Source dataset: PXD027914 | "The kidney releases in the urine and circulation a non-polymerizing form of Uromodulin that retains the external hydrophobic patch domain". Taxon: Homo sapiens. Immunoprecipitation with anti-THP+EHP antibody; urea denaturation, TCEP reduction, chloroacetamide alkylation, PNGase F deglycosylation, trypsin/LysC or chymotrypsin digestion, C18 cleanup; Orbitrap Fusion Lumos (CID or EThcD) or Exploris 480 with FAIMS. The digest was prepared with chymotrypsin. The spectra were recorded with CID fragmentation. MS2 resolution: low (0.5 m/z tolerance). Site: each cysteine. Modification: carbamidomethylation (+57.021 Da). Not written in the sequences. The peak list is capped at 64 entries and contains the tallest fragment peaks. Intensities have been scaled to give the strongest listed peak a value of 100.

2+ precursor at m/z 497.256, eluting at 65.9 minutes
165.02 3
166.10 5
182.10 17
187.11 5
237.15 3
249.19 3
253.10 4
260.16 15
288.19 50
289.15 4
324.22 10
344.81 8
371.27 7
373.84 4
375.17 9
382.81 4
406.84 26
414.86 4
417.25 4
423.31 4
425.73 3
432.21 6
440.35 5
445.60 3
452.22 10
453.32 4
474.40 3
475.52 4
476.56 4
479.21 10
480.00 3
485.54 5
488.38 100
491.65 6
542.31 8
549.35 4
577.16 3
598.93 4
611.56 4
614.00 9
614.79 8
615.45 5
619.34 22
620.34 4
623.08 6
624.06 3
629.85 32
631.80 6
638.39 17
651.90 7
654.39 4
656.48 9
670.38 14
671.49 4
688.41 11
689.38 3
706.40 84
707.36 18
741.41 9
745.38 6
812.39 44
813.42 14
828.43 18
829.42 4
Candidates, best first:
* FTPPVQAAY: firm, 99%
Modifications: none; Calculated monoisotopic mass: 992.4967 Da; Matched intensity: 36%; Bond coverage: 5 of 8; From protein: Hemoglobin subunit beta (HBB, P68871); Residues: 123-131; Protein's organism: Homo sapiens; Measured neutral mass: 992.497 Da
Fragment assignments: {"182.10": "y1", "253.10": "y2", "324.22": "y3", "452.22": "y4", "745.38": "y7", "249.19": "b2", "542.31": "b5", "670.38": "b6", "741.41": "b7", "812.39": "b8", "828.43": "y8-H2O", "488.38": "parent-H2O^2", "453.32": "y4+i", "671.49": "b6+i", "813.42": "b8+i"}